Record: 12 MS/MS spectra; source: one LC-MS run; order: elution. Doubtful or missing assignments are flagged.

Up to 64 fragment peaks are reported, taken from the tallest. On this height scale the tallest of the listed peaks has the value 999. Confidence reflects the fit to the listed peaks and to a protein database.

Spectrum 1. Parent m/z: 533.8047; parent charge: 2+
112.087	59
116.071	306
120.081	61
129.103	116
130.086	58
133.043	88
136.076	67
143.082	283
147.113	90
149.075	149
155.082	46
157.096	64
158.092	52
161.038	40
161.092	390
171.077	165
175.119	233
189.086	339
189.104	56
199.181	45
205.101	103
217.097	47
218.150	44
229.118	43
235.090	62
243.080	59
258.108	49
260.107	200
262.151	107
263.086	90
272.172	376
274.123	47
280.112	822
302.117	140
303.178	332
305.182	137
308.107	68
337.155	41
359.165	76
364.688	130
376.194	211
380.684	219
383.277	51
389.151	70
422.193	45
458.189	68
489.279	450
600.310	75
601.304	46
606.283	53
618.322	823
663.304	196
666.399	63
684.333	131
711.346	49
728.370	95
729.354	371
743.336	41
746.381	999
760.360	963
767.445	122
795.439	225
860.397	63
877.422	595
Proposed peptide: LLRPGEEPR, 90%
Mods: none | Formula: C46H79N15O14 | Mass error: +1.6 ppm | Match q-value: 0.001 | Protein's organism: Bombyx mori | Neutral mass: 1065.595 Da
Ions assigned: 112.09 immonium R-NH3, 158.09 y1-NH3, 175.12 y1, 199.18 a2, 272.17 y2, 383.28 b3, 666.40 b6, 684.33 y6, 767.45 a7, 795.44 b7
Looks chimeric with: STMQELNSR, 2+, precursor 533.25. Ions: 189.09 b2, 262.15 y2, 376.19 y3, 489.28 y4, 618.32 y5, 746.38 y6, 877.42 y7

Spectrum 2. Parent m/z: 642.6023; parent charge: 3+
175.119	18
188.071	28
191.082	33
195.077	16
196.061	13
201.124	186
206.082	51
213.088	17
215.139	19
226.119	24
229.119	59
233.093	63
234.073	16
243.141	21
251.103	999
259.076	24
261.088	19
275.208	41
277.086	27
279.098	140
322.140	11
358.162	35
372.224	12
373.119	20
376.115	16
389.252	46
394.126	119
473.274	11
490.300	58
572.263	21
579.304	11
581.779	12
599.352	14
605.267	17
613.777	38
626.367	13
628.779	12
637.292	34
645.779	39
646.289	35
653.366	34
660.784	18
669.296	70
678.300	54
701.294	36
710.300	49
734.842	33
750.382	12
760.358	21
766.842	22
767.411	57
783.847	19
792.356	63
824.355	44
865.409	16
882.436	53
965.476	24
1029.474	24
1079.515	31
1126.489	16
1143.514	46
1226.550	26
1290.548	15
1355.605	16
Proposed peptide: DYDIEM[+15.9949]NM[+15.9949]DNYTNKK, 99%
Mods: oxidation on M6 and oxidation on M8 | Formula: C79H120N20O32S2 | Mass error: +1.6 ppm | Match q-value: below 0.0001 | Neutral mass: 1924.785 Da
Ions assigned: 201.12 internal DI-CO, 229.12 internal DI, 251.10 a2, 259.08 internal EM[+15.9949]-H2O, 261.09 b2-H2O, 275.21 y2, 277.09 internal EM[+15.9949], 279.10 b2, 358.16 internal DIE, 372.22 y3-NH3, 376.12 b3-H2O, 389.25 y3, 394.13 b3, 473.27 y4-NH3, 490.30 y4, 572.26 y9²⁺, 613.78 y10-CH4SO²⁺, 645.78 y10²⁺, 653.37 y5, 678.30 y11-CH4SO²⁺, 701.29 y11-H2O²⁺, 710.30 y11²⁺, 734.84 y12-CH4SO²⁺, 750.38 y6-NH3, 766.84 y12²⁺, 767.41 y6, 792.36 y13-CH4SO²⁺, 824.36 y13²⁺, 865.41 y7-NH3, 882.44 y7, 965.48 y8-CH4SO, 1029.47 y8, 1079.52 y9-CH4SO, 1126.49 y9-NH3, 1143.51 y9, 1226.55 y10-CH4SO, 1290.55 y10

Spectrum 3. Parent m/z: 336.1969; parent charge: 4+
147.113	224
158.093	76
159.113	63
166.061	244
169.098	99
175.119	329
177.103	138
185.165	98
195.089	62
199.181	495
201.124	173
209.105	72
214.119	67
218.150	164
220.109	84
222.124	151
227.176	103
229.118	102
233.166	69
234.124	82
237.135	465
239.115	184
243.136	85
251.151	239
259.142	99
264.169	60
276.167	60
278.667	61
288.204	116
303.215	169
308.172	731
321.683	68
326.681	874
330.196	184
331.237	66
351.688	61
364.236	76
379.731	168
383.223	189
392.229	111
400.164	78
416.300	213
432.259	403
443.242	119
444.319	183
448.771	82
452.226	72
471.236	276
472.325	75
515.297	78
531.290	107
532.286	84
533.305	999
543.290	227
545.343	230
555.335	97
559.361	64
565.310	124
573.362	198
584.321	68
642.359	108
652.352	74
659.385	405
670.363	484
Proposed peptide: VHAYIVNELRK, 99%
Mods: none | Formula: C61H100N18O16 | Mass error: +1.5 ppm | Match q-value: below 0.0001 | Neutral mass: 1340.758 Da
Ions assigned: 147.11 y1, 237.14 b2, 264.17 y4-H2O²⁺, 303.22 y2, 308.17 b3, 321.68 y5-NH3²⁺, 330.20 y5²⁺, 379.73 y6²⁺, 416.30 y3, 443.24 a4, 471.24 b4, 545.34 y4, 584.32 b5, 642.36 y5-NH3, 659.39 y5

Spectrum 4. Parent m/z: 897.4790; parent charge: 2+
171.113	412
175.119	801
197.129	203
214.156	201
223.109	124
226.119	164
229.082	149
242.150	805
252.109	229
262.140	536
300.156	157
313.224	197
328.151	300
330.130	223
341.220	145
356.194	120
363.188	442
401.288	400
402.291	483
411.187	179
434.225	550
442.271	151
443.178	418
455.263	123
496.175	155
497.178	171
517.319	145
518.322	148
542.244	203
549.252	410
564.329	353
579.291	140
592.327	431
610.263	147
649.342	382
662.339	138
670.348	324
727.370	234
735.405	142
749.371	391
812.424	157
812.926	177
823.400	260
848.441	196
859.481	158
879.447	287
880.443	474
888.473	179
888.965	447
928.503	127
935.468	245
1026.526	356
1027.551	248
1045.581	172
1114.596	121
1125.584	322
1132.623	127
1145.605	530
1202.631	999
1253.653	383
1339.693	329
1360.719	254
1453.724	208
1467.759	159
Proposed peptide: VAAVNHGPLSVSIDATDK, 99%
Mods: none | Formula: C77H128N22O27 | Mass error: +6.4 ppm | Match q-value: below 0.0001 | Protein's organism: Bombyx mori | Neutral mass: 1792.943 Da
Ions assigned: 171.11 b2, 214.16 a3, 242.15 b3, 252.11 internal NH, 262.14 y2, 300.16 internal IDA, 313.22 a4, 341.22 b4, 356.19 internal AAVN, 363.19 y3, 434.23 y4, 455.26 b5, 549.25 y5, 564.33 a6, 592.33 b6, 649.34 b7, 662.34 y6, 670.35 y13²⁺, 727.37 y14²⁺, 749.37 y7, 812.42 y16²⁺, 812.93 y16²⁺ iso1, 848.44 y8, 859.48 b9, 888.47 precursor-H2O²⁺, 888.97 precursor-NH3²⁺, 928.50 b10-H2O, 935.47 y9, 1045.58 b11, 1114.60 b12-H2O, 1132.62 b12, 1145.61 y11, 1202.63 y12, 1339.69 y13, 1360.72 b14, 1453.72 y14

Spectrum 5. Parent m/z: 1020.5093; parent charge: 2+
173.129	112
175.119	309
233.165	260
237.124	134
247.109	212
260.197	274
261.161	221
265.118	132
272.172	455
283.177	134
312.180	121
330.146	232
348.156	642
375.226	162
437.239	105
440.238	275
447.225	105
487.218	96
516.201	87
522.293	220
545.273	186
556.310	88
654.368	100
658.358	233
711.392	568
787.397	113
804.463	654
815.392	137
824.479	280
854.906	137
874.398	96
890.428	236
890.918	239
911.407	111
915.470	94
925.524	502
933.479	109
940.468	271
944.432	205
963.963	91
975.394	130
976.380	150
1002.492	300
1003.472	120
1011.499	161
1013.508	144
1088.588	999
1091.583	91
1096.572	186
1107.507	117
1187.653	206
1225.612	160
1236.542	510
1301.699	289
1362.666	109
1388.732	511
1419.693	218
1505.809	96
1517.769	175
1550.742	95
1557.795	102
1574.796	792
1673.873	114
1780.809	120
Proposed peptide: LFAGTMGHEYEPGKFDLK, 90%
Mods: none | Formula: C94H138N22O27S | Mass error: +10.7 ppm | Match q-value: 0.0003 | Protein's organism: Bombyx mori | Neutral mass: 2039.004 Da
Ions assigned: 233.17 a2, 260.20 y2, 261.16 b2, 283.18 internal PGK, 375.23 y3, 522.29 y4, 545.27 internal PGKFD, 658.36 internal PGKFDL, 787.40 a8, 804.46 y7, 815.39 b8, 854.91 y15²⁺, 890.43 y16²⁺, 890.92 b16²⁺, 944.43 b9, 963.96 y17²⁺, 1011.50 precursor-H2O²⁺, 1096.57 y9, 1107.51 b10, 1225.61 y10, 1236.54 b11, 1362.67 y11, 1419.69 y12, 1550.74 y13, 1780.81 b16
Looks chimeric with: YTTVGESNVYTLGTIGAHR, 2+, precursor 1020.01. Ions: 175.12 y1, 265.12 b2, 312.18 y2, 440.24 y4, 654.37 y6, 711.39 y7, 824.48 y8, 925.52 y9, 1088.59 y10, 1187.65 y11, 1301.70 y12, 1388.73 y13, 1517.77 y14, 1574.80 y15, 1673.87 y16

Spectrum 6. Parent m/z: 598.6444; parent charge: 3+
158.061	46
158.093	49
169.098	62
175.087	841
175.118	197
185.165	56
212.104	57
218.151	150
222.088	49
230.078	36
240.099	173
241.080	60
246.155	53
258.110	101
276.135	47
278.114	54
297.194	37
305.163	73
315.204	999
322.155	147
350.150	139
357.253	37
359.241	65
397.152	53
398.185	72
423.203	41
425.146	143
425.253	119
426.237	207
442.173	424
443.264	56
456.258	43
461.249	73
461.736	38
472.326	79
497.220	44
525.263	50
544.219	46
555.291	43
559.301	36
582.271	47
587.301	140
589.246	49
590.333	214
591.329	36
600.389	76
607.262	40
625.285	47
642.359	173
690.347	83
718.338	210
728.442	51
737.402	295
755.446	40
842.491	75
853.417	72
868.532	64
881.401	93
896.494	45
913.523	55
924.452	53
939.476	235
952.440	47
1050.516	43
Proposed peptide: RGEIMMYANQQLLAR, 99%
Mods: none | Formula: C76H128N24O22S2 | Mass error: +2.1 ppm | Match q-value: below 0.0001 | Neutral mass: 1792.911 Da
Ions assigned: 158.09 y1-NH3, 175.12 y1, 246.16 y2, 359.24 y3, 456.26 b4, 472.33 y4, 559.30 a5, 587.30 b5, 600.39 y5, 690.35 a6, 718.34 b6, 728.44 y6, 842.49 y7, 881.40 b7, 896.49 y8-NH3, 913.52 y8, 924.45 a8, 952.44 b8

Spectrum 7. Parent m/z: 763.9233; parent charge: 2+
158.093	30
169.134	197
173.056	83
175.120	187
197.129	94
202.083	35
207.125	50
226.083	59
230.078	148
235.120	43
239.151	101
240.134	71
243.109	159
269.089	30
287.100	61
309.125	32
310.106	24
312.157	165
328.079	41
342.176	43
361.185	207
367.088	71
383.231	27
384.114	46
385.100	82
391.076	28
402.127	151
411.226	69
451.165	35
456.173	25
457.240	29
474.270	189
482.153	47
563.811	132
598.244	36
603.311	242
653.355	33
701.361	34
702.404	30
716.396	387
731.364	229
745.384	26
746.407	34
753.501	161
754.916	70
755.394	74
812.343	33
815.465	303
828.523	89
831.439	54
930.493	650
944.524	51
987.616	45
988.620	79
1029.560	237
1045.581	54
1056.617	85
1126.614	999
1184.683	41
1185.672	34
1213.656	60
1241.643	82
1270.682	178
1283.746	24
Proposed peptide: QKGPATLEIDWIR, 90%
Mods: none | Formula: C69H111N19O20 | Mass error: +4.4 ppm | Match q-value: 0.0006 | Protein's organism: Bombyx mori | Neutral mass: 1525.832 Da
Ions assigned: 158.09 y1-NH3, 175.12 y1, 239.15 b2-H2O, 240.13 b2-NH3, 754.92 precursor-H2O²⁺, 831.44 y6, 944.52 y7, 1045.58 y8, 1213.66 y10, 1270.68 y11
Looks chimeric with: GDNDPVDVIEIGER, 2+, precursor 764.37. Ions: 173.06 b2, 287.10 b3, 361.19 y3, 402.13 b4, 474.27 y4, 603.31 y5, 716.40 y6, 812.34 b8, 815.47 y7, 930.49 y8, 1029.56 y9, 1126.61 y10, 1241.64 y11

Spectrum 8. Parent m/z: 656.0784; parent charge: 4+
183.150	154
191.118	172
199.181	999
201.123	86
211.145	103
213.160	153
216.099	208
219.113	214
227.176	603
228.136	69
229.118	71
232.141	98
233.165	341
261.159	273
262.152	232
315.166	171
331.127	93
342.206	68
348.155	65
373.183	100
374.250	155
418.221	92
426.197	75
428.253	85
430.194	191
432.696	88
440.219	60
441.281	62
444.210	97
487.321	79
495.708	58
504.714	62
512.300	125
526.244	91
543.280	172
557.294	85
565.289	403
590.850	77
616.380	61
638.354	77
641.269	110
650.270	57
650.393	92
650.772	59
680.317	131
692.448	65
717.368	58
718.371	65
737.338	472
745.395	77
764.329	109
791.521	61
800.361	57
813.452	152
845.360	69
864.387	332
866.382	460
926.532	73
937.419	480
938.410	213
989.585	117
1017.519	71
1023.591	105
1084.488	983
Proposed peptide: KSC[+57.0215]HSSYGTFSGLDAPLYYLINK, 90%
Mods: carbamidomethylation on C3 | Formula: C119H177N29O36S | Mass error: +8.1 ppm | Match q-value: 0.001 | Protein's organism: Bombyx mori | Neutral mass: 2620.284 Da
Ions assigned: 261.16 y2, 487.32 y4, 495.71 b9-H2O²⁺, 504.71 b9²⁺, 512.30 y8²⁺, 641.27 b12-H2O²⁺, 650.27 b12²⁺, 650.39 y5, 650.77 b12²⁺ iso1, 764.33 b14²⁺, 813.45 y6, 926.53 y7, 1023.59 y8

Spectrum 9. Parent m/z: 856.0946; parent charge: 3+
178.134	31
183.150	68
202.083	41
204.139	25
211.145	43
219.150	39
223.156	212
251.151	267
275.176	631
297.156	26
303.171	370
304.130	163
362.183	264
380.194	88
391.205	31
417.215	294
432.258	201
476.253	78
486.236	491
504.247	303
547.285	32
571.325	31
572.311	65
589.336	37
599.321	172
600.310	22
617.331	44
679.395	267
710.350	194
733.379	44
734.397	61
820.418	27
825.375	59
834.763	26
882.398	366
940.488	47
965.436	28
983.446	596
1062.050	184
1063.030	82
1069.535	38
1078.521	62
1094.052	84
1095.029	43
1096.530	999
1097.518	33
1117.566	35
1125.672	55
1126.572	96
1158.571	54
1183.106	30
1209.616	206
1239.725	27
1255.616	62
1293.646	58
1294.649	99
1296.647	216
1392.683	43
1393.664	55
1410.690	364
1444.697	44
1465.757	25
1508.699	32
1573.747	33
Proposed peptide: HLEPFGVM[+15.9949]GDLATTMRDPLFFR, 60%
Neutral mass: 2565.262 Da
Ions assigned: 223.16 a2, 251.15 b2, 362.18 b3-H2O, 380.19 b3, 679.40 y5, 734.40 y12²⁺, 820.42 y14²⁺, 834.76 precursor-CH4SO³⁺, 1062.05 y19-CH4SO²⁺, 1094.05 y19²⁺, 1126.57 y20-CH4SO²⁺, 1158.57 y20²⁺

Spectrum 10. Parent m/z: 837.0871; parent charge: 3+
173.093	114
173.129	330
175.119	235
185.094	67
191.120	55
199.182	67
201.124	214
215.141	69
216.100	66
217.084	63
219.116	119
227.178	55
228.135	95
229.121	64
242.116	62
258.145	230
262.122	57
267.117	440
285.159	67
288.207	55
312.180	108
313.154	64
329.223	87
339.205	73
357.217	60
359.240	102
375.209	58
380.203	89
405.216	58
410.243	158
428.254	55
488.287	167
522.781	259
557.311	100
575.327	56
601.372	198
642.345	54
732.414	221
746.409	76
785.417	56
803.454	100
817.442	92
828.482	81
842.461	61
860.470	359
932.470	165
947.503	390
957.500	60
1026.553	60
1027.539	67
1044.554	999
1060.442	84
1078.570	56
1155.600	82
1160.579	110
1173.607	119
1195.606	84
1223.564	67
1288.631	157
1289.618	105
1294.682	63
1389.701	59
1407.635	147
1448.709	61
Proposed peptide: SIGVAFIGNFNTDEPSGAMLEALR, 99%
Mods: none | Formula: C110H173N29O36S | Mass error: +3.0 ppm | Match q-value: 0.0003 | Protein's organism: Bombyx mori | Neutral mass: 2508.239 Da
Ions assigned: 173.13 a2, 175.12 y1, 185.09 internal PS, 191.12 internal AF-CO, 201.12 b2, 216.10 internal NT, 217.08 internal TD, 219.12 internal AF, 228.14 internal GVA, 242.12 internal PSG, 258.15 b3, 262.12 internal NF, 285.16 internal IGN, 288.21 y2, 313.15 internal PSGA, 329.22 a4, 339.21 b4-H2O, 357.22 b4, 359.24 y3, 410.24 b5-H2O, 428.25 b5, 488.29 y4, 522.78 y10²⁺, 557.31 b6-H2O, 575.33 b6, 601.37 y5, 732.41 y6, 803.45 y7, 842.46 y8-H2O, 860.47 y8, 947.50 y9, 1026.55 y10-H2O, 1027.54 y10-NH3, 1044.55 y10, 1155.60 y11-H2O, 1173.61 y11, 1288.63 y12, 1389.70 y13, 1448.71 b14-NH3

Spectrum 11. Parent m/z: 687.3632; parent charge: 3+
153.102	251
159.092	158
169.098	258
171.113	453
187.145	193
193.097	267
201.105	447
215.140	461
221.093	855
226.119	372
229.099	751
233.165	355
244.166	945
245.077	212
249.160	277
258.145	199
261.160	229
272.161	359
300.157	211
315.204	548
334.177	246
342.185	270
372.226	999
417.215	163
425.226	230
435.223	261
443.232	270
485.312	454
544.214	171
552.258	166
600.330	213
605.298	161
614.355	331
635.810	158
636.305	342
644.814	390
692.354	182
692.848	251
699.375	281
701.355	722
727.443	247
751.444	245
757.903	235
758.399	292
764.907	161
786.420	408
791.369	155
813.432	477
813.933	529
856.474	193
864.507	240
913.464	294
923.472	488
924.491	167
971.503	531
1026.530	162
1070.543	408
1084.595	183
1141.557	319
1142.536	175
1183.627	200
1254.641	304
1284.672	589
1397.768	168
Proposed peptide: YGITPMITLFHWDLPQK, 99%
Mods: none | Formula: C99H146N22O24S | Mass error: +3.7 ppm | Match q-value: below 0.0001 | Protein's organism: Bombyx mori | Neutral mass: 2059.068 Da
Ions assigned: 159.09 immonium W, 193.10 a2, 221.09 b2, 258.15 y2-NH3, 272.16 internal GIT, 334.18 b3, 342.19 internal PMI, 372.23 y3, 417.22 b4-H2O, 435.22 b4, 443.23 internal ITPM, 485.31 y4, 552.26 internal HWDL, 600.33 y5, 699.38 y11²⁺, 758.40 b7-H2O, 764.91 y12²⁺, 786.42 y6, 813.43 y13²⁺, 813.93 y13²⁺ iso1, 923.47 y7, 1070.54 y8, 1183.63 y9, 1284.67 y10, 1397.77 y11

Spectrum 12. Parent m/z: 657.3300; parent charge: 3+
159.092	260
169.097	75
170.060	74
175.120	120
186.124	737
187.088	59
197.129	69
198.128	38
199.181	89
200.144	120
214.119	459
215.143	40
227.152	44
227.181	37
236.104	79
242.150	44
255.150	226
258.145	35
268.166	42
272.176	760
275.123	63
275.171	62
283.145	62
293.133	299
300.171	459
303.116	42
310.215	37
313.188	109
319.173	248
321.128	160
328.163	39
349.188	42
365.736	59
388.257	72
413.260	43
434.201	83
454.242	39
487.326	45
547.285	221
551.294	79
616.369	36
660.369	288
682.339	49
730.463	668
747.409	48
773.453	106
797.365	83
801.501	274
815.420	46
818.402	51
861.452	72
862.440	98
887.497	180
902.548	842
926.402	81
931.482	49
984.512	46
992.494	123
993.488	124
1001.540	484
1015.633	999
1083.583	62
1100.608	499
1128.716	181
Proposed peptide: IKADFDQLLEDMSAAFR, 90%
Mods: none | Formula: C87H136N22O28S | Mass error: +3.4 ppm | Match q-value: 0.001 | Protein's organism: Bombyx mori | Neutral mass: 1968.968 Da
Ions assigned: 175.12 y1, 551.29 y5, 682.34 y6, 797.37 y7, 818.40 b7, 926.40 y8, 931.48 b8

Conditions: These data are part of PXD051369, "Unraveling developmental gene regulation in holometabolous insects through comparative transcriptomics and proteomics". Material from Bombyx mori was analysed. Sample conditions: material: whole animal; time: pupa, day 3 post-pupation; stage: pupa. Cleaved with trypsin. Which instrument and fragmentation? Orbitrap Exploris 480 and HCD.